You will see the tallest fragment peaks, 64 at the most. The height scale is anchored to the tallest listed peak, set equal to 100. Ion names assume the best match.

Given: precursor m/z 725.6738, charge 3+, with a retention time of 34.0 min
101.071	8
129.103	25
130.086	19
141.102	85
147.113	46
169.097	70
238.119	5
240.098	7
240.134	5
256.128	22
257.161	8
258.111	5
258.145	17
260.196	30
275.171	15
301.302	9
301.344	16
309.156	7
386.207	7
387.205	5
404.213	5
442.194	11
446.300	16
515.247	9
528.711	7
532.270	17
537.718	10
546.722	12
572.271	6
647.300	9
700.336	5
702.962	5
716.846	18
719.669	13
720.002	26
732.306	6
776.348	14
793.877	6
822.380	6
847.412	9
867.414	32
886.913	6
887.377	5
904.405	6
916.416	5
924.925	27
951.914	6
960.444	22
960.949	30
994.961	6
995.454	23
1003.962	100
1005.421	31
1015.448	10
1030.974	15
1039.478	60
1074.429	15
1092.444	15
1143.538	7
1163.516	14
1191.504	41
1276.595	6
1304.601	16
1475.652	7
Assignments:
y1 147.113
y2 275.171
y3 404.213
y4 532.270
y5 647.300
y6 776.348
y7 904.405
y13++ 793.877
y14++ 867.414
y15++ 924.925
y16++ 960.444
y17++ 1003.962
y18++ 1039.478
b2 169.097
b3 256.128
b5 442.194
b11 1143.538
b13++ 700.336
b15++ 822.380
y1-H2O 129.103
y1-NH3 130.086
y2-H2O 257.161
y2-NH3 258.145
y3-H2O 386.207
y4-NH3 515.247
y7-NH3 887.377
y15-NH3++ 916.416
y17-H2O++ 994.961
y17-NH3++ 995.454
y18-NH3++ 1030.974
b3-H2O 238.119
b4-H2O 309.156
a2 141.102
precursor-H2O+++ 719.669
precursor-NH3+++ 720.002
int QE-H2O 240.098
int QE 258.111
Imm-Q 101.071
y16++ 13C 960.949
Peptide: PASADFQRAAQQQEDQEQK
How sure: 99%
PTMs: none | Elemental formula: C89H139N29O35 | Theoretical neutral mass: 2173.9988 Da | Mass error: +0.3 ppm | Explained intensity: 71% | Bond coverage: 14 of 18 | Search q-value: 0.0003 | From protein: Immunoglobulin-binding protein 1 (Igbp1, Q61249) | Precursor neutral mass: 2174.000 Da

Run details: The origin of the sample is Mus musculus. Sample details: strain: C57BL/10J; extract: SDS lysate, MED FASP LysC and trypsin digest. The protease used was trypsin. The spectra come from Q Exactive HF, and fragmentation was by HCD.